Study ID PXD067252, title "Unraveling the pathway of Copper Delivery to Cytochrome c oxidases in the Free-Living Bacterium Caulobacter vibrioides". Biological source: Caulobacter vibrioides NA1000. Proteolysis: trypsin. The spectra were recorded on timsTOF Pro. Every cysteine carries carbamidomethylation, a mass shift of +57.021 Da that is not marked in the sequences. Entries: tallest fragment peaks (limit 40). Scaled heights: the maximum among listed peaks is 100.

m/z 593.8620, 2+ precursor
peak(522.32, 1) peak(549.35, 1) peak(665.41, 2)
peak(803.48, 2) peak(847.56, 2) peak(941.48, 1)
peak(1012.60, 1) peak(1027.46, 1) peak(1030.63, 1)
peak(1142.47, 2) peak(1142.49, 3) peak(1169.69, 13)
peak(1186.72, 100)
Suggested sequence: RINPLAPIHR
Probability correct: 90%
Mods: none
Elemental formula: C53H91N19O12
Explained intensity: 82%
Backbone bonds with an ion: 4 of 9
From protein: Low-affinity zinc transport protein (CCNA_00323, A0A0H3C3B1)
Taxon: Caulobacter vibrioides
Neutral mass: 1185.709 Da
Order not fixed by the main ion series: I2-N3, P4-A6, P7-H9
Peak identities: 522.32 (y4+), 665.41 (b6+), 803.48 (y7+), 1012.60 (b9+), 1030.63 (y9+), 1186.72 (p+)